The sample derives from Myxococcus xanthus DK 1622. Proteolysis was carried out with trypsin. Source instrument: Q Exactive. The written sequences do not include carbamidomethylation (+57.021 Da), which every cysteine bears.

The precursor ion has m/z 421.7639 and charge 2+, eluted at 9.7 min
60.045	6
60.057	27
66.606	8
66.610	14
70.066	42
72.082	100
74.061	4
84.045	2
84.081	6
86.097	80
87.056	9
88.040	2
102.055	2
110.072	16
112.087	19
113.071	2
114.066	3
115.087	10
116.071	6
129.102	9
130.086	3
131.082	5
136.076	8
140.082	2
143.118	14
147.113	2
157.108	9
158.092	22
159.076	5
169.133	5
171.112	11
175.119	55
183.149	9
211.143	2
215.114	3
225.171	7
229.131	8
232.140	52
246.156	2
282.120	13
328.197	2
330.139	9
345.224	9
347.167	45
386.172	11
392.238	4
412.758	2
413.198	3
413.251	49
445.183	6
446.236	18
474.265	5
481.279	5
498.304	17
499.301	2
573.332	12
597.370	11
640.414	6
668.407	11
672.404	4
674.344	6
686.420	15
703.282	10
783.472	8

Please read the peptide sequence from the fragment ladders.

A precursor at m/z 421.7639 with charge 2+ means a neutral mass of 841.513 Da.

y series, read from the C-terminus, starting from water plus a proton (19.018):
y1 175.119: +156.101 = R
y2 246.156: +71.037 = A
y3 345.224: +99.068 = V
y4 474.265: +129.041 = E
y5 573.332: +99.067 = V
y6 686.420: +113.088 = L/I
From the last y ion to the intact peptide (MH+): 156.10 = R

b series, read from the N-terminus, starting from a proton (1.007):
b ion 498.304: +497.297 = a gap, not read here
b ion 597.370: +99.066 = V
b ion 668.407: +71.037 = A
Mass difference, last b ion to MH+ minus H2O: 156.10 = R

The peptide comes out as RLVEVAR, calculated mass 841.513 Da. Note that the steps do not separate L from I.

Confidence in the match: 0.99
Peak identities:
72.082  immonium V
84.045  immonium E-18
86.097  immonium L/I
102.055  immonium E
112.087  immonium R-17
143.118  internal VA-28
157.108  y1-18
158.092  y1-17
171.112  internal VA
175.119  y1
229.131  y2-17
246.156  y2
328.197  y3-17
345.224  y3
412.758  parent-18^2
413.251  parent-17^2
474.265  y4
481.279  b4-17
498.304  b4
573.332  y5
597.370  b5
640.414  a6
668.407  b6
686.420  y6